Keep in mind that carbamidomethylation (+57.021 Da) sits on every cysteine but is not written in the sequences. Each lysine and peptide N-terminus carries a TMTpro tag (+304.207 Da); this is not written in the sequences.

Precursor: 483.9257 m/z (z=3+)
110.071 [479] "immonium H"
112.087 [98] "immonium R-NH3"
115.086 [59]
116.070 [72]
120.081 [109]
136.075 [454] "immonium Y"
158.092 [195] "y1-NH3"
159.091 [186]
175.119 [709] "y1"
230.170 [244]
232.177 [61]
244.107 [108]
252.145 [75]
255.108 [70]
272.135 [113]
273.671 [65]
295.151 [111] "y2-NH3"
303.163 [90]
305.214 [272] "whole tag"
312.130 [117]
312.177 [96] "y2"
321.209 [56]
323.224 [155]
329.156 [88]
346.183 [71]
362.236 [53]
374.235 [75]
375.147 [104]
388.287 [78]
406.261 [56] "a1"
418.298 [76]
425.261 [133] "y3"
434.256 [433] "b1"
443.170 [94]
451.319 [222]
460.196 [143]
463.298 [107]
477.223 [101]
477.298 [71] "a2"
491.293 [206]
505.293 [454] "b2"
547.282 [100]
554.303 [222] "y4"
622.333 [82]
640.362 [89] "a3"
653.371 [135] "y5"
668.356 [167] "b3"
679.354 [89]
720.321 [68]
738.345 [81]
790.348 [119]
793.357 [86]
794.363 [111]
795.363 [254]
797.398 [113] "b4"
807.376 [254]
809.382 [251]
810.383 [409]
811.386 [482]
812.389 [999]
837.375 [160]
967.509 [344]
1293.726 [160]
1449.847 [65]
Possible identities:
1. EAYEVEIHR - 0.99
Molecular formula: C58[13C]7H101N15[15N]2O20
Precursor error: -2.2 ppm
Bonds covered: 8 of 8
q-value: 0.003
From protein: Protein O-linked-mannose beta-1,2-N-acetylglucosaminyltransferase 1 (Pomgnt1, Q91X88)
Protein positions: 539-547
Organism: Mus musculus
Neutral mass: 1448.755 Da
Residues whose order the peaks leave open: none

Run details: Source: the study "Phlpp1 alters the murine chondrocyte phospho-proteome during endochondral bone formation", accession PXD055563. Derived from Mus musculus. The proteins underwent trypsin digestion. MS used: Orbitrap Fusion Lumos.